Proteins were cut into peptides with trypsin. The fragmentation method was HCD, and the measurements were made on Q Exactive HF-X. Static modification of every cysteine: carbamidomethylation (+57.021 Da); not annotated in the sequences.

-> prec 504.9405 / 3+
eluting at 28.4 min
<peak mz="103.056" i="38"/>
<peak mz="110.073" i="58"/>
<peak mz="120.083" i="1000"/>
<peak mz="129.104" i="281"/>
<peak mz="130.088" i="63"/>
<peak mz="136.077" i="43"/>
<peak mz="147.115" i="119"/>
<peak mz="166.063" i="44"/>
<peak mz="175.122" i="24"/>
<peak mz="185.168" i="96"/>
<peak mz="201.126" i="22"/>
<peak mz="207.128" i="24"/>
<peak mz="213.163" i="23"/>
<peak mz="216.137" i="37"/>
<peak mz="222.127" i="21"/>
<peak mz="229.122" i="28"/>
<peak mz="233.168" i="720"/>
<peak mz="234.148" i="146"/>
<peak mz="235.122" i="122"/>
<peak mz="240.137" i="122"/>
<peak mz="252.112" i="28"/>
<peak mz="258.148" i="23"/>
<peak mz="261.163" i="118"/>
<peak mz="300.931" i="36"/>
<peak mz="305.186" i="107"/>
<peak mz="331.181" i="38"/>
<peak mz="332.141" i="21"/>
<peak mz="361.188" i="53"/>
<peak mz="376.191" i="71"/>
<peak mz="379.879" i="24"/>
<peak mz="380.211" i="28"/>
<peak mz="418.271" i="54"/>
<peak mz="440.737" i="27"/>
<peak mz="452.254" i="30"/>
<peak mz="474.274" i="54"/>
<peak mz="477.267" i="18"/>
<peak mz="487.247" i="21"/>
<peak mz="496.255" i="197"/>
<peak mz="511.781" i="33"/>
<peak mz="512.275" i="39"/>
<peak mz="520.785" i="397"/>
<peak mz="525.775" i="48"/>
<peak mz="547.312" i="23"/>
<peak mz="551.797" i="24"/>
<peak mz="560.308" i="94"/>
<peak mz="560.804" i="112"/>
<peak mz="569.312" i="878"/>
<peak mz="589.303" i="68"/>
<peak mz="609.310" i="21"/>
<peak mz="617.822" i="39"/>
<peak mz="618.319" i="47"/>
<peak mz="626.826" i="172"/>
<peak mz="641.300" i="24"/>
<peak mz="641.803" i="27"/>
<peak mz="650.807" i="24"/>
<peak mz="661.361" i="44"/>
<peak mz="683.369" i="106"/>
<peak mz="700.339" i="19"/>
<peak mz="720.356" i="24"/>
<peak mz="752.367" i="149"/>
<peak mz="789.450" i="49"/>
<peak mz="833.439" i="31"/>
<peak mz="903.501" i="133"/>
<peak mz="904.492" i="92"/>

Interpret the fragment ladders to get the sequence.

The neutral mass calculated from the precursor m/z 504.9405 and charge 3+ is 1511.800 Da.

Stepping through the y ions from the C-terminus, beginning from water plus a proton (19.018):
y1 147.115: +128.097 = K
y2 234.148: +87.033 = S
y3 305.186: +71.038 = A
y4 418.271: +113.085 = L/I
y5 547.312: +129.041 = E
y6 661.361: +114.049 = N
y7 789.450: +128.089 = K
y8 903.501: +114.051 = N
Delta mass, final y ion to intact peptide (MH+): 609.31 = a gap, not read here

For the b series, read from the N-terminus and start from a proton (1.007):
b2 261.163: +260.156 = a gap that may be F + L/I (this step gives no order)
b3 376.191: +115.028 = D

Between the cleavages of b 376.191 and y 903.501, by the precursor mass: 234.12 = a gap that may be H + P (this step gives no order)

Result: <gap 260.156>D<gap 234.12>NKNELASK, incomplete where a mass is shown. L stands for leucine or isoleucine, which have the same mass.

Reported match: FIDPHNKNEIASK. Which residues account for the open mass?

260.156 = FI (calculated 260.152)
234.12 = PH (calculated 234.112)
Calculated mass 1511.773 Da; observed 1511.800 Da.

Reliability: 99%
Identified fragments: 147.115: y1; 234.148: y2; 305.186: y3; 418.271: y4; 547.312: y5; 661.361: y6; 331.181: y6^2; 789.450: y7; 903.501: y8; 452.254: y8^2; 520.785: y9^2; 569.312: y10^2; 379.879: y10^3; 626.826: y11^2; 683.369: y12^2; 261.163: b2; 376.191: b3; 129.104: y1-18; 130.088: y1-17; 216.137: y2-18; 201.126: y4-17^2; 511.781: y9-18^2; 512.275: y9-17^2; 560.308: y10-18^2; 560.804: y10-17^2; 617.822: y11-18^2; 233.168: a2; 207.128: PH-28 internal; 229.122: ID internal; 235.122: PH internal; 252.112: HN internal; 380.211: HNK internal; 720.356: PHNKNE internal; 110.073: imm. H; 120.083: imm. F; 618.319: y11-18^2 isotope